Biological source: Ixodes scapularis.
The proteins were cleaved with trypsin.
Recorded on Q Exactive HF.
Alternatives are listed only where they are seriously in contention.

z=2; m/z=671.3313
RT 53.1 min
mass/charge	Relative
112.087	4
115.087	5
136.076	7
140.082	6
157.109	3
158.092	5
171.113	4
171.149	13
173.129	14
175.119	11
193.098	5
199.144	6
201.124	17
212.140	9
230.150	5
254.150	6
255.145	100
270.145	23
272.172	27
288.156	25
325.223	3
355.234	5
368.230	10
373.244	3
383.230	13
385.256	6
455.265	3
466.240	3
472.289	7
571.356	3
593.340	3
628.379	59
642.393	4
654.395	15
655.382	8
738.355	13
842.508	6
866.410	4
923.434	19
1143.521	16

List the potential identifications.
* VVGYGQGSQSFGR (confidence 99%)

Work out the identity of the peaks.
[(175.119, "y1"), (466.240, "y4"), (738.355, "y7"), (866.410, "y8"), (923.434, "y9"), (1143.521, "y11"), (199.144, "b2"), (157.109, "y1-18"), (158.092, "y1-17"), (171.149, "a2"), (112.087, "imm R-17"), (136.076, "imm Y")]